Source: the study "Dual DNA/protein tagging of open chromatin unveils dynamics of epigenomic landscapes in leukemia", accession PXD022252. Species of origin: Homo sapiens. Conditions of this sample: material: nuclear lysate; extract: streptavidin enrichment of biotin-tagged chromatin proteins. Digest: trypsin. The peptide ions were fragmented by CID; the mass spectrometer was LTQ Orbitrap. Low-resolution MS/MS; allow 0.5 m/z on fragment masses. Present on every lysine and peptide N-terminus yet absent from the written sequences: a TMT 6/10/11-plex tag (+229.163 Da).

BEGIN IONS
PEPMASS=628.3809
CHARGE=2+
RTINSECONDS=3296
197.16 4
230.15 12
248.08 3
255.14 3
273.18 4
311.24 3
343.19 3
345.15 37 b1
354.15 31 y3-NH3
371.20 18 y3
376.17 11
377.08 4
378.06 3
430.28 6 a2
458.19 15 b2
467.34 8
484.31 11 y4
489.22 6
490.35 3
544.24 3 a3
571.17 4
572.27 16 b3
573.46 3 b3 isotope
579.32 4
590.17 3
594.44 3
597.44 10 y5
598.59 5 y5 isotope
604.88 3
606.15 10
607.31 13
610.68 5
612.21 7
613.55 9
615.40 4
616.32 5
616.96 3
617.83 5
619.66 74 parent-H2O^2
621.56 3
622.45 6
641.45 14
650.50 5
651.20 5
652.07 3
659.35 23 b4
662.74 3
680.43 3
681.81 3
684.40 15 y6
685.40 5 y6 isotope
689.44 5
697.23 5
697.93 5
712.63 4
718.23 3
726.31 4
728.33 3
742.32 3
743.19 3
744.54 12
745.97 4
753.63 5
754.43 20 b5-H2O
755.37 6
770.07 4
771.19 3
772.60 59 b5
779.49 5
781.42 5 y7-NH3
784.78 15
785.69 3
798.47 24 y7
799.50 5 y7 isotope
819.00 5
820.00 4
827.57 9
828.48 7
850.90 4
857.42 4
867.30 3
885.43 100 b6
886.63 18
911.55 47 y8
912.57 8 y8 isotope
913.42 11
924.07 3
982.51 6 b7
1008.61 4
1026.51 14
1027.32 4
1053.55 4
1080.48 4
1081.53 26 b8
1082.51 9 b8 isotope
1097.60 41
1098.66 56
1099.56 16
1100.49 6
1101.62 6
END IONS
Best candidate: DLNSILPVR
Est. probability: 0.99
Could also be: nothing close
Mods: only the fixed ones; Chemical formula: C53[13C]4H99N14[15N]O16; Monoisotopic mass: 1254.7499 Da; Cleavages seen: 8 of 8; Source protein: Poly(A) RNA polymerase GLD2 (TENT2, Q6PIY7); Location: 470-478; Organism: Homo sapiens; Precursor neutral mass: 1254.747 Da; Residues whose order the peaks leave open: none